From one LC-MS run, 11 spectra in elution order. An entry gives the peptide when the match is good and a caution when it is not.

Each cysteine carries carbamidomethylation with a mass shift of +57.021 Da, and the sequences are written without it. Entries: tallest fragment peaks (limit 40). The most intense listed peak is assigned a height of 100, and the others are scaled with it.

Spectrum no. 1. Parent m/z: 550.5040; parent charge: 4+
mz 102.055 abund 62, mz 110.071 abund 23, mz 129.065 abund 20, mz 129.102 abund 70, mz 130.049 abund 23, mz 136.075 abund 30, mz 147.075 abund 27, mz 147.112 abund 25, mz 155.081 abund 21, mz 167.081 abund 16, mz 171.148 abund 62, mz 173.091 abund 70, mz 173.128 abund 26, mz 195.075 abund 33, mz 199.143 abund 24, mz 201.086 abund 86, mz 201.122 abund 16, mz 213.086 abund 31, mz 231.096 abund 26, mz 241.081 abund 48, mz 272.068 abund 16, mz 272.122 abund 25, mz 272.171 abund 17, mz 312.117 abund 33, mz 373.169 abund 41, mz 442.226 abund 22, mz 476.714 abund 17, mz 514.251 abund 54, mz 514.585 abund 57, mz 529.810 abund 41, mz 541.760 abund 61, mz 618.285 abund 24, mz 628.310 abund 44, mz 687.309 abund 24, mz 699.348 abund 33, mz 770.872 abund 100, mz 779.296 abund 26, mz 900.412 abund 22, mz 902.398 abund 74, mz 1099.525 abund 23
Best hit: EEAEAEPSKEPEKEDKPEQ [possible, 60%] / anything else [possible, 40%]
Peak identities: 770.872 -> y13++, 102.055 -> a1, 514.585 -> y13+++ M+1, 514.251 -> y13+++, 241.081 -> b2-H2O, 373.169 -> y3, 312.117 -> b3-H2O, 147.075 -> y1, 231.096 -> a2, 272.122 -> internal-AEA, 1099.525 -> y9, 130.049 -> y1-NH3, 442.226 -> internal-EPSK, 129.065 -> y1-H2O

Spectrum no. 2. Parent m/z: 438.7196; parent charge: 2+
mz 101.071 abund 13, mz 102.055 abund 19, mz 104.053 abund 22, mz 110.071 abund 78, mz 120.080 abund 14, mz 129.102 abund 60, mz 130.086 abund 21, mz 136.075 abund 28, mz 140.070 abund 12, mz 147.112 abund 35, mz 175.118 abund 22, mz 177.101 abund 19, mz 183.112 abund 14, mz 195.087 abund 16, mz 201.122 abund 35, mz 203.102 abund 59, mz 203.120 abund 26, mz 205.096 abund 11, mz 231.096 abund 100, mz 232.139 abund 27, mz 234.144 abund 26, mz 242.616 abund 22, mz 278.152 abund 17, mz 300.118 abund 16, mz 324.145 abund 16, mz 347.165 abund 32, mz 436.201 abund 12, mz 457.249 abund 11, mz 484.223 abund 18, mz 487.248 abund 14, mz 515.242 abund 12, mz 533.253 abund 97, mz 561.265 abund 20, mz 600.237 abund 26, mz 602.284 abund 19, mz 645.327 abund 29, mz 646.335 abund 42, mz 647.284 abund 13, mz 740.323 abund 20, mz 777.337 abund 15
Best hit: TEIPSDSK [probable, 95%]
Backbone bonds with an ion: 5 of 7
Peak identities: 231.096 -> b2, 533.253 -> y5, 129.102 -> y1-H2O, 203.102 -> a2, 646.335 -> y6, 147.112 -> y1, 234.144 -> y2, 130.086 -> y1-NH3, 102.055 -> imm(E), 300.118 -> internal-PSD, 515.242 -> y5-H2O, 436.201 -> y4

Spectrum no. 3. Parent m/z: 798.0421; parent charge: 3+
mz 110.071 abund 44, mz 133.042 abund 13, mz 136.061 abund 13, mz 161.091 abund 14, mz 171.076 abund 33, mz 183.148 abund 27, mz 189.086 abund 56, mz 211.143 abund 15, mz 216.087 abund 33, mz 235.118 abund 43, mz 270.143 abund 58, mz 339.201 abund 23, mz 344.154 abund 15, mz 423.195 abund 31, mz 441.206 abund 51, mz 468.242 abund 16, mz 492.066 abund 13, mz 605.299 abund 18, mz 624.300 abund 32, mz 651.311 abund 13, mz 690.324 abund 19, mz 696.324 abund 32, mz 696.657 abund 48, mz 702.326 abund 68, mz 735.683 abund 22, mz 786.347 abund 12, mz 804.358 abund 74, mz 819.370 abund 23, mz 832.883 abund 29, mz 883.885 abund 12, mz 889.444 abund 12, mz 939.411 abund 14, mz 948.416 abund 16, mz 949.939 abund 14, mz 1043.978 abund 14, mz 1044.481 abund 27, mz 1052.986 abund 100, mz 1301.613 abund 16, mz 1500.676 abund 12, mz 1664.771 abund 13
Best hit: TSVPIQEHGVQSSTHPEHPHTS [probable, 90%]
Backbone bonds with an ion: 8 of 21
Peak identities: 1052.986 -> y19++, 804.358 -> y7, 702.326 -> y19+++, 270.143 -> b3-H2O, 189.086 -> b2, 441.206 -> y4, 110.071 -> imm(H), 235.118 -> internal-HP, 171.076 -> b2-H2O, 423.195 -> y4-H2O, 183.148 -> internal-PI-CO, 1044.481 -> y19-NH3++, 339.201 -> internal-PIQ, 819.370 -> y15++, 605.299 -> internal-PIQEH, 468.242 -> internal-PIQE, 344.154 -> y3, 211.143 -> internal-PI, 161.091 -> a2, 939.411 -> y17-NH3++, 1043.978 -> y19-H2O++, 786.347 -> y7-H2O, 883.885 -> y16++, 1500.676 -> y14

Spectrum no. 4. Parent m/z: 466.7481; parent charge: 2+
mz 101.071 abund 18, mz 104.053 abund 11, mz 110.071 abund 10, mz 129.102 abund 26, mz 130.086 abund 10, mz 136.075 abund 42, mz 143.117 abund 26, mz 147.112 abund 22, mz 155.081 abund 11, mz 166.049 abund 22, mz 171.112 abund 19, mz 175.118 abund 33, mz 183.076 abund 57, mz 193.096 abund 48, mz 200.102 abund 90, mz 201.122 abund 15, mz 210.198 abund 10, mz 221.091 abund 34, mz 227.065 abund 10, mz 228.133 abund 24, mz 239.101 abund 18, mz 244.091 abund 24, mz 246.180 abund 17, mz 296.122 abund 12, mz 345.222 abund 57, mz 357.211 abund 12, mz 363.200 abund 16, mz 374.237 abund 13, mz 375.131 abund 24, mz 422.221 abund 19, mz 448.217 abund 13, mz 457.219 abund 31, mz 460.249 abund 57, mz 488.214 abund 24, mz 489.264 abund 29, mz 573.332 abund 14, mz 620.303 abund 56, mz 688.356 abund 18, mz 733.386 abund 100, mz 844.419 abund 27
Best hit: AQLMDQVK [confident, 98%]
Backbone bonds with an ion: 6 of 7
Peak identities: 733.386 -> y6, 200.102 -> b2, 183.076 -> b2-NH3, 620.303 -> y5, 489.264 -> y4, 844.419 -> y7-NH3, 129.102 -> y1-H2O, 375.131 -> internal-MDQ, 228.133 -> internal-QV, 488.214 -> internal-QLMD, 244.091 -> internal-DQ, 147.112 -> y1, 422.221 -> y7-H2O++, 101.071 -> imm(Q), 246.180 -> y2, 374.237 -> y3, 357.211 -> y3-NH3, 104.053 -> imm(M), 130.086 -> y1-NH3

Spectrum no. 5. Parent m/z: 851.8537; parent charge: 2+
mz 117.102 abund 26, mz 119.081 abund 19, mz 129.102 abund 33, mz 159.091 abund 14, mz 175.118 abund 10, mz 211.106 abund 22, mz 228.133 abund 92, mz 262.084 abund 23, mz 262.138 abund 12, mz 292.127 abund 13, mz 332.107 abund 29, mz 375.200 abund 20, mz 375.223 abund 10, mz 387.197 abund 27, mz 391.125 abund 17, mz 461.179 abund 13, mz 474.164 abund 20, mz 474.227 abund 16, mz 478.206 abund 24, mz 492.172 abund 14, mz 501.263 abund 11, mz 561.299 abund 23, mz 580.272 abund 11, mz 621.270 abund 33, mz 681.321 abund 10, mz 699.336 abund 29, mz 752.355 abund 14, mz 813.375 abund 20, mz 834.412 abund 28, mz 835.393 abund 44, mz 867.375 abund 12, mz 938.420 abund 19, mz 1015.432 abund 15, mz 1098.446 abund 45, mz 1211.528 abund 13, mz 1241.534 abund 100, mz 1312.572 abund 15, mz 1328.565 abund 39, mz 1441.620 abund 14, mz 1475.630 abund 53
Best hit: unknown

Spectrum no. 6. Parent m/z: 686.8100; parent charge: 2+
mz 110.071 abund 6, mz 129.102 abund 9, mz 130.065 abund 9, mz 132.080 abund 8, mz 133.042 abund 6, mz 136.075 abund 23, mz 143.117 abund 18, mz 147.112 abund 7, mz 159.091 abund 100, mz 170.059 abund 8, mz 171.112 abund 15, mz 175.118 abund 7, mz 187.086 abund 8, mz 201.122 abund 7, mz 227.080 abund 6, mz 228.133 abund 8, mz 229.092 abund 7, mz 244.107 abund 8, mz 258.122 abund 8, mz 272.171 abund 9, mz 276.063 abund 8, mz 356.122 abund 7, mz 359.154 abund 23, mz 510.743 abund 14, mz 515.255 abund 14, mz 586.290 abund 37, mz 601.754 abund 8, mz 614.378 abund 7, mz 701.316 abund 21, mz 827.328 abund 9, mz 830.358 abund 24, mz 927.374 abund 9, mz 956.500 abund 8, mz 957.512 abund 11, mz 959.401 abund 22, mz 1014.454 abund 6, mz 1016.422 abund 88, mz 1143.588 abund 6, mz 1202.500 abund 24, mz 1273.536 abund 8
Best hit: unidentified

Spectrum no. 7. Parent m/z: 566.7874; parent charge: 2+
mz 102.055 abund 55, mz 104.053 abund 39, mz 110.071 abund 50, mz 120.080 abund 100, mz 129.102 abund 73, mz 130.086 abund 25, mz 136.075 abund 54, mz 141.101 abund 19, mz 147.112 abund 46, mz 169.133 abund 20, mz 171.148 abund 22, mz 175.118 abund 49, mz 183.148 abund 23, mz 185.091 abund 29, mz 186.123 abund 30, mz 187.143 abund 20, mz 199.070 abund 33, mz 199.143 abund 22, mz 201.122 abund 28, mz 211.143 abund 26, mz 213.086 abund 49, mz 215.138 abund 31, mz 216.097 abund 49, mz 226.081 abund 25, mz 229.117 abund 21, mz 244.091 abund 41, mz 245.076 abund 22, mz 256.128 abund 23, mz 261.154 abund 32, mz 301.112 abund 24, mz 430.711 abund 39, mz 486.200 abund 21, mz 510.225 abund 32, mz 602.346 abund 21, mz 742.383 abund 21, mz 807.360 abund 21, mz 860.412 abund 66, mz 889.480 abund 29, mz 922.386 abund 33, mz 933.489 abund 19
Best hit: not identified

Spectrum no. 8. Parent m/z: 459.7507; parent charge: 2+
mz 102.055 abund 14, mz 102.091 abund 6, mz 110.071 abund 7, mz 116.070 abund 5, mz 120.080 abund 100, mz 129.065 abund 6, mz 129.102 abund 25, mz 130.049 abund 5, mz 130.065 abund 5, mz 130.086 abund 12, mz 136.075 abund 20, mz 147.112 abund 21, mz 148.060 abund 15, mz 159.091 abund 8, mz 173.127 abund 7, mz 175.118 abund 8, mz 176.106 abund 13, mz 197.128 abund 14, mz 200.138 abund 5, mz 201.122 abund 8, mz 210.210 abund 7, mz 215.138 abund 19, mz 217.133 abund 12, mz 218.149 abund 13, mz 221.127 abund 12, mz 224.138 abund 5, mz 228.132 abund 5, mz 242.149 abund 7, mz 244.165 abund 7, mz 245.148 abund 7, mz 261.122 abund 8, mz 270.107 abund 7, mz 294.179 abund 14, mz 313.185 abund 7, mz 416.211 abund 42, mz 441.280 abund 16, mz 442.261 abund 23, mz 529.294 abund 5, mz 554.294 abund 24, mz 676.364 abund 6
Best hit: EIFLPGDK [probable, 85%] / anything else [unlikely, 15%]
Backbone bonds with an ion: 4 of 7
Peak identities: 120.080 -> imm(F), 416.211 -> y4, 129.102 -> y1-H2O, 147.112 -> y1, 215.138 -> a2, 102.055 -> a1, 130.086 -> y1-NH3, 270.107 -> internal-PGD, 676.364 -> y6, 529.294 -> y5

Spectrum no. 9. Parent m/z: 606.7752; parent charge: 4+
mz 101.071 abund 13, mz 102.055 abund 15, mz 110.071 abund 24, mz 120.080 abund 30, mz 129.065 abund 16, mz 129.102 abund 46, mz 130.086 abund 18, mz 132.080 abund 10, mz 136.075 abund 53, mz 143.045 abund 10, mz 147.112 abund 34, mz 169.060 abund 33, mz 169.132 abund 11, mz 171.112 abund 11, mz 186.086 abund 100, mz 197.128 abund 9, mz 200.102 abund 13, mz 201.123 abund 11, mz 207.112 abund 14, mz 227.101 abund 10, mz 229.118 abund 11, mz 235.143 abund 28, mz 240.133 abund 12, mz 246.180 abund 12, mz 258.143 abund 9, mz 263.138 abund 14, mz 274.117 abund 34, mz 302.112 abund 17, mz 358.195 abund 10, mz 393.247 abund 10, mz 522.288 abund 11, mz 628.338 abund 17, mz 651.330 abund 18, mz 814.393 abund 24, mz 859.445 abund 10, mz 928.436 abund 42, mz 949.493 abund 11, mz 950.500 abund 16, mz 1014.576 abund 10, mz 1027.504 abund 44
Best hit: no reliable match

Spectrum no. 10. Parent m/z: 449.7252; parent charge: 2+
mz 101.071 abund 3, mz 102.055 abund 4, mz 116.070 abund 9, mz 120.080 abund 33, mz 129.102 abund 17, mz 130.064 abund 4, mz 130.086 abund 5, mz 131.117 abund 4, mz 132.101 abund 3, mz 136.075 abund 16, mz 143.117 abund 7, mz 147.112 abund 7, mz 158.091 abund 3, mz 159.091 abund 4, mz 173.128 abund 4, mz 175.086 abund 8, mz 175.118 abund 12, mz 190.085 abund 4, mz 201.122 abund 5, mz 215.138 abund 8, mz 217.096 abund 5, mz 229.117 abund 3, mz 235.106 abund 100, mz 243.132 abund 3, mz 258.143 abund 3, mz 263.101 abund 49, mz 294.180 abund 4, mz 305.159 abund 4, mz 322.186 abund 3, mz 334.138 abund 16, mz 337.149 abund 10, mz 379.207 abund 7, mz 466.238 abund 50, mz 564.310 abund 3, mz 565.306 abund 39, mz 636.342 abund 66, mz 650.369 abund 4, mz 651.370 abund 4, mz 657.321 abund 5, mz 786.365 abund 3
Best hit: DFAVSGFR [probable, 95%]
Backbone bonds with an ion: 6 of 7
Peak identities: 235.106 -> a2, 636.342 -> y6, 466.238 -> y4, 263.101 -> b2, 565.306 -> y5, 120.080 -> imm(F), 334.138 -> b3, 175.118 -> y1, 379.207 -> y3, 305.159 -> y2-NH3, 322.186 -> y2, 158.091 -> y1-NH3, 258.143 -> internal-AVS

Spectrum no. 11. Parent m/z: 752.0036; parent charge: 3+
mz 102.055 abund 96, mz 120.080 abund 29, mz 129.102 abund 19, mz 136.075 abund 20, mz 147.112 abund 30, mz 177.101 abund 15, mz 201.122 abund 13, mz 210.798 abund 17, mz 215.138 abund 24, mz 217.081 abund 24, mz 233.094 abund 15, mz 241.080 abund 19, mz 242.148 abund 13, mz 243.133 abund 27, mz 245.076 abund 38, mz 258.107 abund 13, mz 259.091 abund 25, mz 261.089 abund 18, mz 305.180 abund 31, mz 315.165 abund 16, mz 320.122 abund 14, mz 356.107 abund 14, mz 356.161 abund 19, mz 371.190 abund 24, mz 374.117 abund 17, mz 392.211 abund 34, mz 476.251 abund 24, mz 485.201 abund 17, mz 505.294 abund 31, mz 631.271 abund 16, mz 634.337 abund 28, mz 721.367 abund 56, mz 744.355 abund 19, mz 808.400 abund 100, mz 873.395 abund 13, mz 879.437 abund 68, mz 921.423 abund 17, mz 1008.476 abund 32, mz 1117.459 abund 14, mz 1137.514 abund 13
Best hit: unknown

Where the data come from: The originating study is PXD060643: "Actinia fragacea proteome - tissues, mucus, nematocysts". organism=Actinia fragacea. Sample conditions: extract: SDT buffer protein extract, trypsin digest. Digestion was done with trypsin. For these measurements the instrument was Q Exactive HF.